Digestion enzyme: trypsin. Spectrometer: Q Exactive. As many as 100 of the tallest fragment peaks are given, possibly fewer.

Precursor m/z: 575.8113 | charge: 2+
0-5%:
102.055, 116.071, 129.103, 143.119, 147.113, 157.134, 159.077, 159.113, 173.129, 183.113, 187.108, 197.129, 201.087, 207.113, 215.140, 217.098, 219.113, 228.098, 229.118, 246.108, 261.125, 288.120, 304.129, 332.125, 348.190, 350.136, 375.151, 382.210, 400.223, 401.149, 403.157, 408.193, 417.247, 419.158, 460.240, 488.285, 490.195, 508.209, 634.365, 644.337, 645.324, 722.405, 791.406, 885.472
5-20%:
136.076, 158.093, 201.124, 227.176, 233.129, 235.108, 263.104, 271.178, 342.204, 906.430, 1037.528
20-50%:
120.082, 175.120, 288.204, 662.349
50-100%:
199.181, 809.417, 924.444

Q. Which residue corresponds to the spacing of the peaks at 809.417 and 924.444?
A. The observed gap, 115.027, agrees with the residue mass of aspartate (D), 115.027.

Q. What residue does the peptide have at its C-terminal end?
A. R = arginine.

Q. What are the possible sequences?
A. LLDFSSAEIR (confident)

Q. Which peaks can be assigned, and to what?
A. 102.06: E immonium, 120.08: F immonium, 158.09: y1-NH3, 159.08: internal SA, 175.12: y1, 199.18: a2, 201.09: internal AE, 201.12: internal LD-CO, 207.11: internal FS-CO, 217.10: internal FS-H2O, 227.18: b2, 228.10: internal SSA-H2O, 229.12: internal LD, 235.11: internal FS, 246.11: internal SSA, 263.10: internal DF, 271.18: y2-NH3, 288.12: internal SAE, 288.20: y2, 332.13: internal DFS-H2O, 342.20: b3, 350.14: internal DFS, 375.15: internal SSAE, 400.22: y3-NH3, 417.25: y3, 488.29: y4, 644.34: y6-H2O, 645.32: b6-H2O, 662.35: y6, 791.41: y7-H2O, 809.42: y7, 906.43: y8-H2O, 924.44: y8, 1037.53: y9

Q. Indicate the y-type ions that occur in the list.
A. y1, y2, y3, y4, y6, y7, y8 and y9.

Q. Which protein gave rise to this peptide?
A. Ornithine carbamoyltransferase (HMPREF9195_01151, A0AA87TEX5, Treponema medium), residues 13 to 22.

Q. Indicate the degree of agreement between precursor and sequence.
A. By calculation the m/z is 575.8088, which means an error of +4.4 ppm.